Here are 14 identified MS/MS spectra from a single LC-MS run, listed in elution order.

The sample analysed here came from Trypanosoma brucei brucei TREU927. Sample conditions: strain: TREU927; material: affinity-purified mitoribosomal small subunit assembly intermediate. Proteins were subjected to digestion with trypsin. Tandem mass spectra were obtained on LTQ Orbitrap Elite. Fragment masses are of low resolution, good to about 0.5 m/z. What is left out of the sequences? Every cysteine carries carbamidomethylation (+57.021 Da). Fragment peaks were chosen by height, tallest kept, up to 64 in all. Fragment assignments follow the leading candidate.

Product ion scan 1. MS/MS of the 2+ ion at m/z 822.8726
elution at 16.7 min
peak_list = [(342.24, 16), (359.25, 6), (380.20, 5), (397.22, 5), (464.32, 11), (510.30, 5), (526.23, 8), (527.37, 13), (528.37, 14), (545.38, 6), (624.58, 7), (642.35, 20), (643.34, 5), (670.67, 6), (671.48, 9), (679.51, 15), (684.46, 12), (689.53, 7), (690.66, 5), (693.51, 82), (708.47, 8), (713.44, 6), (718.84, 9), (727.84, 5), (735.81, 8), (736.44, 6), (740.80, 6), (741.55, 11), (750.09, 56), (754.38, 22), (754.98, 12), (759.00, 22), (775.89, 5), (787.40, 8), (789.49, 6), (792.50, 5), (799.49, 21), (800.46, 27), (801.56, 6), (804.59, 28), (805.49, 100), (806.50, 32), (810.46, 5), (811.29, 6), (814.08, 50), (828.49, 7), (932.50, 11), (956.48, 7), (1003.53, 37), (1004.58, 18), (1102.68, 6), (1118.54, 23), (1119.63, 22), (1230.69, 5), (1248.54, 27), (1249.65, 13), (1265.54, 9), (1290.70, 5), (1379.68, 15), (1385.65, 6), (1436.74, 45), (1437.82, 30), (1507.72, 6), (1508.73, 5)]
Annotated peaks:
| m/z | ion |
|---|---|
| 397.22 | y(3) |
| 526.23 | y(4) |
| 689.53 | y(5) |
| 932.50 | y(7) |
| 1003.53 | y(8) |
| 1118.54 | y(9) |
| 1265.54 | y(10) |
| 1379.68 | y(11) |
| 1436.74 | y(12) |
| 718.84 | y(12)(2+) |
| 1507.72 | y(13) |
| 754.38 | y(13)(2+) |
| 380.20 | b(4) |
| 527.37 | b(5) |
| 642.35 | b(6) |
| 713.44 | b(7) |
| 828.49 | b(8) |
| 956.48 | b(9) |
| 1248.54 | b(11) |
| 1385.65 | b(12) |
| 693.51 | b(12)(2+) |
| 750.09 | b(13)(2+) |
| 671.48 | y(5)-H2O |
| 799.49 | y(6)-H2O |
| 800.46 | y(6)-NH3 |
| 510.30 | b(5)-NH3 |
| 810.46 | b(8)-H2O |
| 811.29 | b(8)-NH3 |
| 1230.69 | b(11)-H2O |
| 814.08 | precursor-H2O(2+) |
| 643.34 | b(6) iso1 |
| 801.56 | y(6)-NH3 iso1 |
| 1004.58 | y(8) iso1 |
| 1249.65 | b(11) iso1 |
| 1437.82 | y(12) iso1 |
| 1508.73 | y(13) iso1 |
Ranked matches:
- HAGNFDADQYEHLK [secure]
Mass error: -1.3 ppm
Order taken from the database: none

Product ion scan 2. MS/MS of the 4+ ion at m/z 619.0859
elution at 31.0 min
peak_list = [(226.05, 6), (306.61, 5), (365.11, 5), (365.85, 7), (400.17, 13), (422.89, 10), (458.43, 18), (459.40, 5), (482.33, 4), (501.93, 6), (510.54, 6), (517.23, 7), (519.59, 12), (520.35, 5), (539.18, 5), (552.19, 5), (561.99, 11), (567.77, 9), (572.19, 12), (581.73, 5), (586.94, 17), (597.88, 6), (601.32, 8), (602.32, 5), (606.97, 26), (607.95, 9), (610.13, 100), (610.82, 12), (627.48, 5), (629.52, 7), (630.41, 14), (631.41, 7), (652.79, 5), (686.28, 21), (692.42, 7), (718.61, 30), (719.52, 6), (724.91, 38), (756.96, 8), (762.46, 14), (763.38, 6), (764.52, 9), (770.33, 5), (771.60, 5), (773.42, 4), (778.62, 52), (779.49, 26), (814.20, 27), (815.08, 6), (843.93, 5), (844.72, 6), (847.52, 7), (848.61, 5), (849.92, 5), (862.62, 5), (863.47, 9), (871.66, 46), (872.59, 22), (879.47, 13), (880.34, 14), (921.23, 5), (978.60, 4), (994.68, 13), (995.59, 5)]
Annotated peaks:
| m/z | ion |
|---|---|
| 400.17 | y(4) |
| 814.20 | y(16)(2+) |
| 863.47 | y(17)(2+) |
| 482.33 | b(5) |
| 847.52 | b(8) |
| 610.13 | b(11)(2+) |
| 843.93 | b(15)(2+) |
| 879.47 | b(16)(2+) |
| 586.94 | b(16)(3+) |
| 601.32 | b(6)-H2O |
| 778.62 | b(14)-H2O(2+) |
Ranked matches:
- AVIPTHEVLMQKPELAAGSTPGAR [probable]
Mass error: -0.6 ppm
Order taken from the database: A1-T5, H6-E7, L9-Q11, K12-L15, A17-T20, P21-R24

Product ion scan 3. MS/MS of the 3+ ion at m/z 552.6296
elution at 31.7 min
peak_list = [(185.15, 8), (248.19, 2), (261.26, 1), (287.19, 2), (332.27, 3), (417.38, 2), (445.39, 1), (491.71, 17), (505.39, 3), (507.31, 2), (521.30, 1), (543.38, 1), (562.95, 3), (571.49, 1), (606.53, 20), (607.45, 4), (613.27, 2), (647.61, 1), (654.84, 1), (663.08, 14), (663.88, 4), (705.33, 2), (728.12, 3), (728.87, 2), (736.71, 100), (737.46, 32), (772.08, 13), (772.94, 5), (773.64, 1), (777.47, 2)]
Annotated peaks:
| m/z | ion |
|---|---|
| 248.19 | y(2) |
| 606.53 | y(11)(2+) |
| 663.08 | y(12)(2+) |
| 736.71 | y(13)(2+) |
| 491.71 | y(13)(3+) |
| 772.08 | y(14)(2+) |
| 185.15 | b(2) |
| 332.27 | b(3) |
| 505.39 | b(9)(2+) |
Ranked matches:
- IAFIAQHVENGLDTK [probable]
Mass error: -0.5 ppm
Order taken from the database: A5-E9, N10-D13, T14-K15

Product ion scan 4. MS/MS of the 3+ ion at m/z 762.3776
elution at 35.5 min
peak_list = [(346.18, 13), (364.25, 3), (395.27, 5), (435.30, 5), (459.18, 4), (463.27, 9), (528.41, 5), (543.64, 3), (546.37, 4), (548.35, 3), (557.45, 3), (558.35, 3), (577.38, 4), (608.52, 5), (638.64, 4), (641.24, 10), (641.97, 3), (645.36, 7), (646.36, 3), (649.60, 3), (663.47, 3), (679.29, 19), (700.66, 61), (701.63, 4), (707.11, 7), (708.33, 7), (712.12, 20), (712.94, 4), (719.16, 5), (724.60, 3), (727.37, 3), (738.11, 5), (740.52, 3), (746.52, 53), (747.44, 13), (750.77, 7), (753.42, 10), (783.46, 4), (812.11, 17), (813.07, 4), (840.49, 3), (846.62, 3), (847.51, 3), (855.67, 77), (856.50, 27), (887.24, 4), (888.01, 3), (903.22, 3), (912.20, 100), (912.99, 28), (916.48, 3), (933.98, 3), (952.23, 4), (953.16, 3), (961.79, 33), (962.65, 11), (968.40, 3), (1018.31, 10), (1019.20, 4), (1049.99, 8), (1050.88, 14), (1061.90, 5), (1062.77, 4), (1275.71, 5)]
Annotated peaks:
| m/z | ion |
|---|---|
| 557.45 | y(5) |
| 783.46 | y(7) |
| 840.49 | y(8) |
| 968.40 | y(10) |
| 528.41 | y(11)(2+) |
| 1275.71 | y(13) |
| 707.11 | y(14)(2+) |
| 812.11 | y(16)(2+) |
| 855.67 | y(17)(2+) |
| 912.20 | y(18)(2+) |
| 961.79 | y(19)(2+) |
| 1018.31 | y(20)(2+) |
| 364.25 | b(3) |
| 463.27 | b(4) |
| 663.47 | b(6) |
| 746.52 | y(15)-H2O(2+) |
| 346.18 | b(3)-H2O |
| 645.36 | b(6)-H2O |
| 679.29 | y(20)(3+) or b(13)-H2O(2+) |
| 646.36 | b(6)-H2O iso1 |
Ranked matches:
- YSLVLSLPHGYSGAGPEHSSAR [secure]
Mass error: -5.5 ppm
Order taken from the database: Y1-S2, L7-P8, G10-Y11, G13-A14, P16-E17, H18-R22

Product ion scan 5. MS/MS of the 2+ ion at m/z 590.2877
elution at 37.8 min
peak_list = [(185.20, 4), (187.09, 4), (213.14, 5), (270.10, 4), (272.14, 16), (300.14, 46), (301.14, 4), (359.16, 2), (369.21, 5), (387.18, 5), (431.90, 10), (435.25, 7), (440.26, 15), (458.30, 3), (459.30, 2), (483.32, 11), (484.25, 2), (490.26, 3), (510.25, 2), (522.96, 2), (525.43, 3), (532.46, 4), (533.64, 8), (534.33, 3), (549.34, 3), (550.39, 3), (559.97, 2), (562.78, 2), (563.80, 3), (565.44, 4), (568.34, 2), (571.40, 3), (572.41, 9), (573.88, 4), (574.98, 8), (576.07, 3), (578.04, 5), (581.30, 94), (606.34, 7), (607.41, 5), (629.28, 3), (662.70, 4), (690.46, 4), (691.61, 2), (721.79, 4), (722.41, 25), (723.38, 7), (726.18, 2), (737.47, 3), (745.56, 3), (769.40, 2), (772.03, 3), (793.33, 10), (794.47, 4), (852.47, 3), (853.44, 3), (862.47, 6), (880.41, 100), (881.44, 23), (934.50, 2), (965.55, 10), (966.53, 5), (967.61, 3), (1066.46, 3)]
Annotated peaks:
| m/z | ion |
|---|---|
| 510.25 | y(4) |
| 722.41 | y(6) |
| 793.33 | y(7) |
| 880.41 | y(8) |
| 1066.46 | y(9) |
| 300.14 | b(2) |
| 387.18 | b(3) |
| 458.30 | b(4) |
| 862.47 | y(8)-H2O |
| 431.90 | y(8)-H2O(2+) |
| 369.21 | b(3)-H2O |
| 440.26 | b(4)-H2O |
| 272.14 | a(2) |
| 359.16 | a(3) |
| 581.30 | precursor-H2O(2+) |
| 723.38 | y(6) iso1 |
| 794.47 | y(7) iso1 |
| 881.44 | y(8) iso1 |
Ranked matches:
- IWSAPDFTDK [secure]
Mass error: +0.0 ppm
Order taken from the database: P5-D6, F7-K10

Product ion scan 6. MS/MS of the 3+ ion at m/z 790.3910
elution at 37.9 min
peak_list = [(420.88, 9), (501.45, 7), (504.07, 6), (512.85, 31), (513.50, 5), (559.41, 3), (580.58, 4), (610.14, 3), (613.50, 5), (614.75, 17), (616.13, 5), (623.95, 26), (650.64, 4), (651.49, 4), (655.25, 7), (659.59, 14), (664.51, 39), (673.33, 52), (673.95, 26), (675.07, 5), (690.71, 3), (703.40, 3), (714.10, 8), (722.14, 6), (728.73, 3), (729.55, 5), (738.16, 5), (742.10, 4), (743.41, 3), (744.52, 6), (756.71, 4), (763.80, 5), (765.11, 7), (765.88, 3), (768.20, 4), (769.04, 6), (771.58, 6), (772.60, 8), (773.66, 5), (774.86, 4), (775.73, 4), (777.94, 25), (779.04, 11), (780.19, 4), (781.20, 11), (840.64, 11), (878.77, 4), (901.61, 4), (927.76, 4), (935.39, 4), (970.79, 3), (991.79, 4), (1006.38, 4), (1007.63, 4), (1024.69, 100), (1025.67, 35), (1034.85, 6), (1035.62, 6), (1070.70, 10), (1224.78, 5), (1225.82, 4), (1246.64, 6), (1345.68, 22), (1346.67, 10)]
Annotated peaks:
| m/z | ion |
|---|---|
| 501.45 | y(4) |
| 840.64 | y(7) |
| 420.88 | y(7)(2+) |
| 927.76 | y(8) |
| 1024.69 | y(9) |
| 512.85 | y(9)(2+) |
| 729.55 | b(7) |
| 901.61 | b(9) |
| 559.41 | b(11)(2+) |
| 1246.64 | b(12) |
| 623.95 | b(12)(2+) |
| 1345.68 | b(13) |
| 673.33 | b(13)(2+) |
| 664.51 | b(13)-H2O(2+) |
| 1025.67 | y(9) iso1 |
| 1346.67 | b(13) iso1 |
Ranked matches:
- LRGDTGEGDSEEVPSPEILNVR [secure]
Mass error: +0.2 ppm
Order taken from the database: L1-E7, G8-D9, S10-E11, P16-I18, L19-R22

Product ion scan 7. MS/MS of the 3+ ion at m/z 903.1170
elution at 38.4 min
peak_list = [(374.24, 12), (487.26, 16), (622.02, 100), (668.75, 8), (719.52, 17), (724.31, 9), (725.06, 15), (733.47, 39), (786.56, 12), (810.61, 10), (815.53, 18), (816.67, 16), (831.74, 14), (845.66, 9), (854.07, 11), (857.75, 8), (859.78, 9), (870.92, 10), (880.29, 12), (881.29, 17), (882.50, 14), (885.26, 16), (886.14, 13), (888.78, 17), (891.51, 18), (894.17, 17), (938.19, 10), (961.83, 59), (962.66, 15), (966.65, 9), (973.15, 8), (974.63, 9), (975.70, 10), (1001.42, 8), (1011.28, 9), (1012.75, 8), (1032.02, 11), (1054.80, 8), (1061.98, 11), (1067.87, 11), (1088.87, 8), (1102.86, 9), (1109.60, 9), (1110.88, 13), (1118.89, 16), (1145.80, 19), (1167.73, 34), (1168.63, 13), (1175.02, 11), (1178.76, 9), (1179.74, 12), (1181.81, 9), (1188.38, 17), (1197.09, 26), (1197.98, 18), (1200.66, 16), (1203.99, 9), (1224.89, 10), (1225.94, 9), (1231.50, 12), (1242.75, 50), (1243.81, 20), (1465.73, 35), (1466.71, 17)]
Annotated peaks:
| m/z | ion |
|---|---|
| 374.24 | y(3) |
| 487.26 | y(4) |
| 815.53 | y(7) |
| 1145.80 | y(11) |
| 1242.75 | y(12) |
| 622.02 | y(12)(2+) |
| 668.75 | b(14)(2+) |
| 1465.73 | b(15) |
| 733.47 | b(15)(2+) |
| 810.61 | b(17)(2+) |
| 854.07 | b(18)(2+) |
| 1054.80 | b(22)(2+) |
| 1167.73 | b(24)(2+) |
| 938.19 | b(20)-H2O(2+) |
| 1243.81 | y(12) iso1 |
| 1466.71 | b(15) iso1 |
Ranked matches:
- IALENAHSSNAGNGEPGSSVSQILAQR [probable]
Mass error: -1.1 ppm
Order taken from the database: I1-G14, S19-V20, S21-Q22, A25-R27

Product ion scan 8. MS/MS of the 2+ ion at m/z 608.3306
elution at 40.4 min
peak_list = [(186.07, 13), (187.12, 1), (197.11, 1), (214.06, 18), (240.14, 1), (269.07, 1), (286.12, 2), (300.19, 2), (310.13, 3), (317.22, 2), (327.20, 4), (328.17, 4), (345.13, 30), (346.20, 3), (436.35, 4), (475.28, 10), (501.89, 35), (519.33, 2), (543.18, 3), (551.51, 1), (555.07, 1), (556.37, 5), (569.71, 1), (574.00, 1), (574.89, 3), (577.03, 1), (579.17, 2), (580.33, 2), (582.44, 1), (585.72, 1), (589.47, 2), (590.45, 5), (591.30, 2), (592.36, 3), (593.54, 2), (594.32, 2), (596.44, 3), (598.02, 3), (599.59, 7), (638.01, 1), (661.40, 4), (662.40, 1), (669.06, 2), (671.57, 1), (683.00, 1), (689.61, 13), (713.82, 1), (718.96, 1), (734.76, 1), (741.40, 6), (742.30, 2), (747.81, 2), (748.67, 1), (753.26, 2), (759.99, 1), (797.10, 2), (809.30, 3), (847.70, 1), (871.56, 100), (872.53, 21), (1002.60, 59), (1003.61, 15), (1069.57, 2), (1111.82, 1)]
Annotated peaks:
| m/z | ion |
|---|---|
| 475.28 | y(4) |
| 661.40 | y(5) |
| 871.56 | y(7) |
| 436.35 | y(7)(2+) |
| 1002.60 | y(8) |
| 501.89 | y(8)(2+) |
| 214.06 | b(2) |
| 345.13 | b(3) |
| 741.40 | b(6) |
| 1069.57 | b(9) |
| 327.20 | b(3)-H2O |
| 186.07 | a(2) |
| 317.22 | a(3) |
| 662.40 | y(5) iso1 |
| 742.30 | b(6) iso1 |
| 872.53 | y(7) iso1 |
| 1003.61 | y(8) iso1 |
Ranked matches:
- NVMPLWTVQK [secure]
Mass error: -1.2 ppm
Order taken from the database: N1-V2, P4-L5, T7-Q9

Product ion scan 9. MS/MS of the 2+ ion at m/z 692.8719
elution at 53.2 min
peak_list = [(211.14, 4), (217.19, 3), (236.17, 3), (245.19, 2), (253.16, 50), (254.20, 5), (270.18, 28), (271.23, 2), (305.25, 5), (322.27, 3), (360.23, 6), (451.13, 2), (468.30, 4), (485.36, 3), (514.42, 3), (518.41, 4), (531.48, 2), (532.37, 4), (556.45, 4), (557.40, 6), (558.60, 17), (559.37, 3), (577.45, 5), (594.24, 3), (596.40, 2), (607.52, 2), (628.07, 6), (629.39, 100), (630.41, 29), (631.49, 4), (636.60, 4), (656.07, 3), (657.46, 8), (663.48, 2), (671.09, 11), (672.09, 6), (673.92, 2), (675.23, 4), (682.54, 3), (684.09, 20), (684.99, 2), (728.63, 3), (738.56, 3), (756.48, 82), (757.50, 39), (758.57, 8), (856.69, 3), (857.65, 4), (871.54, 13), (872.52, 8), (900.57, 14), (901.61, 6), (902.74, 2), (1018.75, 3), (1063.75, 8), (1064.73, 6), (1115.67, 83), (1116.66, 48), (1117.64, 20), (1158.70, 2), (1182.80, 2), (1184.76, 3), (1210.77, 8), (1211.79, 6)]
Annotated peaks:
| m/z | ion |
|---|---|
| 322.27 | y(2) |
| 485.36 | y(3) |
| 556.45 | y(4) |
| 657.46 | y(5) |
| 756.48 | y(6) |
| 871.54 | y(7) |
| 1115.67 | y(9) |
| 558.60 | y(9)(2+) |
| 636.60 | y(10)(2+) |
| 270.18 | b(2) |
| 514.42 | b(4) |
| 629.39 | b(5) |
| 728.63 | b(6) |
| 900.57 | b(8) |
| 1063.75 | b(9) |
| 1210.77 | b(10) |
| 305.25 | y(2)-NH3 |
| 468.30 | y(3)-NH3 |
| 738.56 | y(6)-H2O |
| 253.16 | b(2)-NH3 |
| 684.09 | precursor-H2O(2+) |
| 630.41 | b(5) iso1 |
| 757.50 | y(6) iso1 |
| 872.52 | y(7) iso1 |
| 901.61 | b(8) iso1 |
| 1064.73 | b(9) iso1 |
| 1116.66 | y(9) iso1 |
| 1211.79 | b(10) iso1 |
Ranked matches:
- LRPFDVTAYFR [secure]
Mass error: -0.5 ppm
Order taken from the database: P3-F4

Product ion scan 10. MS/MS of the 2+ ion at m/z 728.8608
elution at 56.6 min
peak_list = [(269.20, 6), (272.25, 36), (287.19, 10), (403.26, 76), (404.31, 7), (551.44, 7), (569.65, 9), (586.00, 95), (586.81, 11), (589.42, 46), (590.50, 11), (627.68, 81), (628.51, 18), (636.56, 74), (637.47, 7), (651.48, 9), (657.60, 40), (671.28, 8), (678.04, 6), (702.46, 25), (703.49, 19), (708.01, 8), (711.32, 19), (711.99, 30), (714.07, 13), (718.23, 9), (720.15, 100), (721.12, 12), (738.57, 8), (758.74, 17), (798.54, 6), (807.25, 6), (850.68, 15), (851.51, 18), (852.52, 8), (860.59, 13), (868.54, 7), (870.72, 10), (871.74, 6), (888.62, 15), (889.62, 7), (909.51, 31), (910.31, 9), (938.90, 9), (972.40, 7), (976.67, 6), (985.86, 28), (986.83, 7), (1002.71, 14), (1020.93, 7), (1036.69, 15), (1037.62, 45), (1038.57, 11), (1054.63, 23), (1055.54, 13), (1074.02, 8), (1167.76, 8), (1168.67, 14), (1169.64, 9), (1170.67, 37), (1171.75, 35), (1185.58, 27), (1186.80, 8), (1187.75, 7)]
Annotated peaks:
| m/z | ion |
|---|---|
| 272.25 | y(2) |
| 403.26 | y(3) |
| 589.42 | y(4) |
| 702.46 | y(5) |
| 888.62 | y(6) |
| 1002.71 | y(7) |
| 1170.67 | y(9) |
| 586.00 | y(9)(2+) |
| 636.56 | y(10)(2+) |
| 287.19 | b(3) |
| 868.54 | b(8) |
| 1054.63 | b(9) |
| 1185.58 | b(10) |
| 269.20 | b(3)-H2O |
| 551.44 | b(6)-H2O |
| 851.51 | b(8)-NH3 |
| 1167.76 | b(10)-H2O |
| 1168.67 | b(10)-NH3 |
| 720.15 | precursor-H2O(2+) |
| 404.31 | y(3) iso1 |
| 590.50 | y(4) iso1 |
| 852.52 | b(8)-NH3 iso1 |
| 889.62 | y(6) iso1 |
| 1055.54 | b(9) iso1 |
| 1169.64 | b(10)-NH3 iso1 |
| 1171.75 | y(9) iso1 |
Ranked matches:
- ANTPANWLWMPR [secure]
Mass error: -0.7 ppm
Order taken from the database: A1-N2, P4-A5, P11-R12

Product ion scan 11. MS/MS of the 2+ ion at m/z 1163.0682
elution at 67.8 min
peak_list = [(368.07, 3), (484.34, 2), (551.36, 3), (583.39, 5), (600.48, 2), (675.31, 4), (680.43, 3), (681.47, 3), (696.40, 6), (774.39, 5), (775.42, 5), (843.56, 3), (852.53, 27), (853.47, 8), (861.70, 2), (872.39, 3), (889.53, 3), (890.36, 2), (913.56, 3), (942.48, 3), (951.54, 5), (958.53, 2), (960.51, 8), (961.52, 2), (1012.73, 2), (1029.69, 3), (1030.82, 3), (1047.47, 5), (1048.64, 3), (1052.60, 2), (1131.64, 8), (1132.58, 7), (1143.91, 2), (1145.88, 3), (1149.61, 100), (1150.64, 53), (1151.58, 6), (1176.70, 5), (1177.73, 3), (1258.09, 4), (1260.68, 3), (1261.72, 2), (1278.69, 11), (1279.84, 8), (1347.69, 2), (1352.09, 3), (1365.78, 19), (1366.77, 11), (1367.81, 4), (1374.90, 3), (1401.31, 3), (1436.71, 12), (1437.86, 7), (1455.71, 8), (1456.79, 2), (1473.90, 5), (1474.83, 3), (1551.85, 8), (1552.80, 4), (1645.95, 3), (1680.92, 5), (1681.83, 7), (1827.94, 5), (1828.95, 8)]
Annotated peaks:
| m/z | ion |
|---|---|
| 551.36 | y(4) |
| 680.43 | y(5) |
| 852.53 | y(7) |
| 951.54 | y(8) |
| 1052.60 | y(9) |
| 1149.61 | y(10) |
| 1278.69 | y(11) |
| 1365.78 | y(12) |
| 1436.71 | y(13) |
| 1551.85 | y(14) |
| 1680.92 | y(15) |
| 1827.94 | y(16) |
| 774.39 | b(6) |
| 889.53 | b(7) |
| 960.51 | b(8) |
| 1047.47 | b(9) |
| 1176.70 | b(10) |
| 1374.90 | b(12) |
| 1473.90 | b(13) |
| 1645.95 | b(15) |
| 1131.64 | y(10)-H2O |
| 1260.68 | y(11)-H2O |
| 1347.69 | y(12)-H2O |
| 942.48 | b(8)-H2O |
| 1029.69 | b(9)-H2O |
| 1455.71 | b(13)-H2O |
| 853.47 | y(7) iso1 |
| 961.52 | b(8) iso1 |
| 1048.64 | b(9) iso1 |
| 1150.64 | y(10) iso1 |
| 1177.73 | b(10) iso1 |
| 1279.84 | y(11) iso1 |
| 1366.77 | y(12) iso1 |
| 1437.86 | y(13) iso1 |
| 1456.79 | b(13)-H2O iso1 |
| 1474.83 | b(13) iso1 |
| 1552.80 | y(14) iso1 |
Ranked matches:
- WVVLFEDASEPTVGDEYLQK [secure]
Mass error: +0.3 ppm
Order taken from the database: W1-L4, G14-D15, Y17-K20

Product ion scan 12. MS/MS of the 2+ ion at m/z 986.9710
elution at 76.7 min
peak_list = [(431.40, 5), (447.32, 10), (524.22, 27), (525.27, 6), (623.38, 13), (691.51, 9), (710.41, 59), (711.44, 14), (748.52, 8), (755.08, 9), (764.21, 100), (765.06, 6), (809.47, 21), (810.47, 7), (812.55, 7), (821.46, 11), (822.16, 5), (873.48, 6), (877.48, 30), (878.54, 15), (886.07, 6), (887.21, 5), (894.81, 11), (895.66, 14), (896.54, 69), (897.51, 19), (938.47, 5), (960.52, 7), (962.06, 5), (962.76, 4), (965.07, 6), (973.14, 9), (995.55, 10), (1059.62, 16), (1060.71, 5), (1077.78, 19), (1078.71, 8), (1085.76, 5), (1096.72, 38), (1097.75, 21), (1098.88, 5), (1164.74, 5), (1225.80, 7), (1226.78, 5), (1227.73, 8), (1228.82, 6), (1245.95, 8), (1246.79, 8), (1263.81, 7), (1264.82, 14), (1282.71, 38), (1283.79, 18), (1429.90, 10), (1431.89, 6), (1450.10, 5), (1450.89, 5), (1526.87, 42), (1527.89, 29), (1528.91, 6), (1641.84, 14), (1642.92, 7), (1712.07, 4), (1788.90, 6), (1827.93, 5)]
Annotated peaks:
| m/z | ion |
|---|---|
| 524.22 | y(4) |
| 623.38 | y(5) |
| 710.41 | y(6) |
| 809.47 | y(7) |
| 896.54 | y(8) |
| 995.55 | y(9) |
| 1096.72 | y(10) |
| 1225.80 | y(11) |
| 1282.71 | y(12) |
| 1429.90 | y(13) |
| 1526.87 | y(14) |
| 764.21 | y(14)(2+) |
| 1641.84 | y(15) |
| 821.46 | y(15)(2+) |
| 1788.90 | y(16) |
| 447.32 | b(4) |
| 691.51 | b(6) |
| 748.52 | b(7) |
| 877.48 | b(8) |
| 1077.78 | b(10) |
| 1164.74 | b(11) |
| 1263.81 | b(12) |
| 1712.07 | b(16) |
| 755.08 | y(14)-H2O(2+) |
| 812.55 | y(15)-H2O(2+) |
| 886.07 | y(16)-H2O(2+) |
| 960.52 | b(9)-H2O |
| 1059.62 | b(10)-H2O |
| 1431.89 | b(14)-H2O |
| 525.27 | y(4) iso1 |
| 711.44 | y(6) iso1 |
| 810.47 | y(7) iso1 |
| 897.51 | y(8) iso1 |
| 1060.71 | b(10)-H2O iso1 |
| 1078.71 | b(10) iso1 |
| 1097.75 | y(10) iso1 |
| 1226.78 | y(11) iso1 |
| 1283.79 | y(12) iso1 |
| 1527.89 | y(14) iso1 |
| 1642.92 | y(15) iso1 |
Ranked matches:
- ALFDPFGETVSVSVMMDK [secure]
Mass error: -2.4 ppm
Order taken from the database: A1-L2, D17-K18

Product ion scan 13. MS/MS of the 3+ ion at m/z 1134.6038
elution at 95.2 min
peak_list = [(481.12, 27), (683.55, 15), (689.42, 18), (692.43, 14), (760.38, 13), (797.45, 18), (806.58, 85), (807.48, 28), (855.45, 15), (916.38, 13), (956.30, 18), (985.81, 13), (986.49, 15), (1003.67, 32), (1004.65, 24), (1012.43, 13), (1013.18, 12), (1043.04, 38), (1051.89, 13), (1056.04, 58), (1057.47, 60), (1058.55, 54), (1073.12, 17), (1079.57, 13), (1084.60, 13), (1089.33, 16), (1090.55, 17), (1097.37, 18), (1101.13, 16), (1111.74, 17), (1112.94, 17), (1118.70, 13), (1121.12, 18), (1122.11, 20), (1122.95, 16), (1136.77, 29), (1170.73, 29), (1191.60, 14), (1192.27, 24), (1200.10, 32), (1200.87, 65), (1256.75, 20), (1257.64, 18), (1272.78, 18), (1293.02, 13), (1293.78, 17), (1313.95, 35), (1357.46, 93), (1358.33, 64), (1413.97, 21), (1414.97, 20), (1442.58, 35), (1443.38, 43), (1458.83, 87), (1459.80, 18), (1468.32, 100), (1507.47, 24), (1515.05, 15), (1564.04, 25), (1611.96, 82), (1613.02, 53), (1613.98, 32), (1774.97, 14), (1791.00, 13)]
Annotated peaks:
| m/z | ion |
|---|---|
| 692.43 | y(6) |
| 481.12 | y(8)(2+) |
| 1057.47 | y(9) |
| 1170.73 | y(10) |
| 1515.05 | y(14) |
| 1611.96 | y(15) |
| 1012.43 | y(20)(2+) |
| 1056.04 | y(21)(2+) |
| 1121.12 | y(22)(2+) |
| 1200.10 | y(24)(2+) |
| 1256.75 | y(25)(2+) |
| 1313.95 | y(26)(2+) |
| 1357.46 | y(27)(2+) |
| 1442.58 | y(29)(2+) |
| 1043.04 | y(31)(3+) |
| 689.42 | b(6) |
| 1003.67 | b(9) |
| 1090.55 | b(10) |
| 1791.00 | b(18) |
| 806.58 | y(15)(2+) or y(7)-NH3 |
| 1413.97 | y(13) or y(28)(2+) |
| 1004.65 | b(9) iso1 |
| 1613.02 | y(15) iso1 |
Ranked matches:
- YLLEGISNISAMSLGAGIPTAATLPHMIVDAFK [secure]
Mass error: +3.6 ppm
Order taken from the database: Y1-L2, L3-E4, G5-I6, L14-I18, T20-T23, H26-M27, I28-K33

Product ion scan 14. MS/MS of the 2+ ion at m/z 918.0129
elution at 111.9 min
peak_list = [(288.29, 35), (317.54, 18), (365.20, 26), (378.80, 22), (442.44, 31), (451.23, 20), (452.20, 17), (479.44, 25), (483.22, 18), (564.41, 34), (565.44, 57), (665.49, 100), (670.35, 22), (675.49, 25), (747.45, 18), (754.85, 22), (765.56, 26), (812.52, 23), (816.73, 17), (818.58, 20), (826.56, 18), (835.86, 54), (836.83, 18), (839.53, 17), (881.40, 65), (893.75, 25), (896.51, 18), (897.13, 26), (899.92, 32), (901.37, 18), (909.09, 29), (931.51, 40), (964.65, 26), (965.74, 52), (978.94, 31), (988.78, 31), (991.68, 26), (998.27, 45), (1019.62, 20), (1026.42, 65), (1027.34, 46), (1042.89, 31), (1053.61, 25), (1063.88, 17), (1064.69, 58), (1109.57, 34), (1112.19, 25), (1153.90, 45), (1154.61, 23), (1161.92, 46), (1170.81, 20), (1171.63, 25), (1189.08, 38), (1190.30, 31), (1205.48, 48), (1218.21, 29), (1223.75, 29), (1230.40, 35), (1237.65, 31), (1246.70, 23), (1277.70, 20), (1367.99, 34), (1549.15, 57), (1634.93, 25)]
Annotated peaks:
| m/z | ion |
|---|---|
| 288.29 | y(2) |
| 451.23 | y(3) |
| 564.41 | y(4) |
| 665.49 | y(5) |
| 964.65 | y(8) |
| 1063.88 | y(9) |
| 1634.93 | y(14) |
| 1170.81 | b(11) |
| 747.45 | y(6)-NH3 |
| 765.56 | y(13)-H2O(2+) |
| 1053.61 | b(10)-H2O |
| 909.09 | precursor-H2O(2+) |
Ranked matches:
- SLSLEELVEAVTLYLR [secure]
Mass error: +1.3 ppm
Order taken from the database: S1-L2, S3-L7, E9-V11, L15-R16